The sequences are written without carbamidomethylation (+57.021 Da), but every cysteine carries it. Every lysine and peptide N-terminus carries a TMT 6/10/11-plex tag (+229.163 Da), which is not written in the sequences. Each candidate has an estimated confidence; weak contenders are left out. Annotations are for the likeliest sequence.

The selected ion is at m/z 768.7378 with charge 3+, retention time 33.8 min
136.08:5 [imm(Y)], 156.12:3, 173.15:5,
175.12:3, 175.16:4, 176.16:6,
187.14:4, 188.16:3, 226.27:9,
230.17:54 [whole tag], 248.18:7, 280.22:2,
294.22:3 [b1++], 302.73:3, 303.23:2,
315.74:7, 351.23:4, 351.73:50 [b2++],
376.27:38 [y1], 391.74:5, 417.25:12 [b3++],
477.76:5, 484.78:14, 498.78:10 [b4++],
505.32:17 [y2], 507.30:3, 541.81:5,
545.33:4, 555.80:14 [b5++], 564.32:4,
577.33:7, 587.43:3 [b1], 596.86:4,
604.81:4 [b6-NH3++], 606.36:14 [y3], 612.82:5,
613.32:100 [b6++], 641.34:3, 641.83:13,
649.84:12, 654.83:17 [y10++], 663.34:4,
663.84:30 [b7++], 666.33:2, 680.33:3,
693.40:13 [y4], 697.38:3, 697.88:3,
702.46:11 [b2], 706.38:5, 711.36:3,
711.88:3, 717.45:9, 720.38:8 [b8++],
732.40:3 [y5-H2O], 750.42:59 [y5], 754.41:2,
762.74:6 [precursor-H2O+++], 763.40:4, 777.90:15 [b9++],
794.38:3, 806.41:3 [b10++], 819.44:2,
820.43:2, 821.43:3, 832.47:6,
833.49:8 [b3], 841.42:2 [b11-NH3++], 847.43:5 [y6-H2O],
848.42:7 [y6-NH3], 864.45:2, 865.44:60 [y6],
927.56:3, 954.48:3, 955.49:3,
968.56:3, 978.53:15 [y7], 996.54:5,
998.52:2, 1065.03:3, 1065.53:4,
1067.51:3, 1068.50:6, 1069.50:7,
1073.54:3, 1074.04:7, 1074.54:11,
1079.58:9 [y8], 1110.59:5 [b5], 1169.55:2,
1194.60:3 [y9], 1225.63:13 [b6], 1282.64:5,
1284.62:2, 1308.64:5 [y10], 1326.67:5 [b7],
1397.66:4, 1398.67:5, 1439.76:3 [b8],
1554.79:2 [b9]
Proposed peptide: KDMYNDTLN[+0.9840]GSTEK
Reliability: 99%
Next best: none found
Elemental formula: C90[13C]12H165N20[15N]3O34S | Monoisotopic mass: 2303.1924 Da | Matched intensity: 69% | Cleavages seen: 13 of 13 | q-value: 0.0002 | Protein: KH domain-containing RNA-binding protein QKI (QKI, Q96PU8) | Observed mass: 2303.192 Da | Residues whose order the peaks leave open: none

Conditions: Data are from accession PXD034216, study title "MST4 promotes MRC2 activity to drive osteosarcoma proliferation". Organism: Homo sapiens. Experimental condition: strain: SaOS-2; material: osteosarcoma cells; tmt mix: MST4 overexpression and empty vector control, three replicates each. Proteins were subjected to digestion with trypsin. Run on Orbitrap Fusion, fragmented with HCD.